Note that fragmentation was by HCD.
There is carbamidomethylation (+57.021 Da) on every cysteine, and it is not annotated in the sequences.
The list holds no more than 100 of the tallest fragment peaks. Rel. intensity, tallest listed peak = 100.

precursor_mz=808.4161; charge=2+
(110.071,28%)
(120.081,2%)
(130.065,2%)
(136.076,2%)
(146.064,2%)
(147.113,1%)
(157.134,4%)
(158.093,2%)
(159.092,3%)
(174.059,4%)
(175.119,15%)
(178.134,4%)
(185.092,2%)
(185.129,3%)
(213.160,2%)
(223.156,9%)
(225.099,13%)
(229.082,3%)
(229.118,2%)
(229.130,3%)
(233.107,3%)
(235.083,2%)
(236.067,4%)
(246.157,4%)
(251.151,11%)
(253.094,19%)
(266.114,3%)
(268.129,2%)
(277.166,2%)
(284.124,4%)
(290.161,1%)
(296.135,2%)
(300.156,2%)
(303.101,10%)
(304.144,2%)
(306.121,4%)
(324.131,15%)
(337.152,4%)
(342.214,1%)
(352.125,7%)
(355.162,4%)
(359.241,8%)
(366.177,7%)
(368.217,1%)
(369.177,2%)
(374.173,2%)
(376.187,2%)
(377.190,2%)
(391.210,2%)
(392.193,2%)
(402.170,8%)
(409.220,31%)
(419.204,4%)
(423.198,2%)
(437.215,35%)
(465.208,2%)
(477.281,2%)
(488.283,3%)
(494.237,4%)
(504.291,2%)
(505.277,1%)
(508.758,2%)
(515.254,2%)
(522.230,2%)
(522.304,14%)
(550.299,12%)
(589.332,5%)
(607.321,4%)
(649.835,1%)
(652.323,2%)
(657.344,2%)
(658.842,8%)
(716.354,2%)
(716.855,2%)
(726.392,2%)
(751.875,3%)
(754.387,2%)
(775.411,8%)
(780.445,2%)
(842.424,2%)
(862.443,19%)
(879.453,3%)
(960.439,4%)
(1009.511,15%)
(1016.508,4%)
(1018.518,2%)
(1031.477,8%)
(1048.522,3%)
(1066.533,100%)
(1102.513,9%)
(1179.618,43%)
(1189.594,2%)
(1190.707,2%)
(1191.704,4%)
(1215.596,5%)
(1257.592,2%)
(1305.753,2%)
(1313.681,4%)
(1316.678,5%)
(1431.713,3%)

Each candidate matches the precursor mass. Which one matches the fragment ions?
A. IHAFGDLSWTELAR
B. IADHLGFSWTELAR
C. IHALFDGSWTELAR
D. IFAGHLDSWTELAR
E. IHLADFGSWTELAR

B, IADHLGFSWTELAR.

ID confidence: high, 99%
Peak identities:
y1 175.12
y2 246.16
y3 359.24
y4 488.28
y5 589.33
y6 775.41
y7 862.44
y8 1009.51
y9 1066.53
y10 1179.62
y11 1316.68
y11++ 658.84
y12 1431.71
y12++ 716.35
y13++ 751.88
b2 185.13
b3 300.16
b4 437.22
b5 550.30
b6 607.32
b7 754.39
b11 1257.59
y1-NH3 158.09
y2-NH3 229.13
y3-NH3 342.21
y9-H2O 1048.52
y11-H2O++ 649.84
b4-H2O 419.20
a2 157.13
a4 409.22
a5 522.30
a7 726.39
internal-HL-CO 223.16
internal-DH-CO 225.10
internal-HL 251.15
internal-DH 253.09
internal-ADH 324.13
internal-DHL 366.18
internal-DHLG 423.20
immonium H 110.07
immonium F 120.08
immonium W 159.09
y12++ iso1 716.86